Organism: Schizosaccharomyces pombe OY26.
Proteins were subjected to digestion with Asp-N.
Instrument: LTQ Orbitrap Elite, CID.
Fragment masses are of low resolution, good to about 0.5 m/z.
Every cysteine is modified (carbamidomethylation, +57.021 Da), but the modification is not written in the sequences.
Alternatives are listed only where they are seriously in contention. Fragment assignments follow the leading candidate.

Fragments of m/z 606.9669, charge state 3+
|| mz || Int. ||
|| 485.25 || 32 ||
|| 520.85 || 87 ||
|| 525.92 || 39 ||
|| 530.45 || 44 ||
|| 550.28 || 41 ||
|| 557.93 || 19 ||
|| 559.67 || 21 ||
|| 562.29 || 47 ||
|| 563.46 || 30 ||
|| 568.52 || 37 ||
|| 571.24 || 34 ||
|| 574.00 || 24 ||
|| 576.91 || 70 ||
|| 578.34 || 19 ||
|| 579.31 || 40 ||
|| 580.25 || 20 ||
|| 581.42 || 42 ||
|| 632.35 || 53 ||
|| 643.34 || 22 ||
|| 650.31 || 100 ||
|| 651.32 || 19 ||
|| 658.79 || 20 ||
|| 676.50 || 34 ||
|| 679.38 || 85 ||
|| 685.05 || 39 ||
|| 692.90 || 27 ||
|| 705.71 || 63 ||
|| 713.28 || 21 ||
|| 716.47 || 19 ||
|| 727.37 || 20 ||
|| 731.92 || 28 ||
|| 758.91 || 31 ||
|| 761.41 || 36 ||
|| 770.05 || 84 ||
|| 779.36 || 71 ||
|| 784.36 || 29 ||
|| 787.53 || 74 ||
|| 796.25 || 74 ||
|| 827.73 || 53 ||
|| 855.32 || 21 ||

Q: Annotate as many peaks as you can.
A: {"b9++": 485.25, "b10++": 520.85, "y11-H2O++": 574.00, "y5": 579.31, "y5 isotope": 580.25, "y6": 650.31, "y6 isotope": 651.32, "b13++": 685.05, "b14++": 713.28, "b15++": 770.05, "y7": 779.36, "b7": 784.36, "y15++": 796.25, "b16++": 827.73, "b8": 855.32}

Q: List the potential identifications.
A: DLLKNAEANAEAKGLDM(ox) (very strong)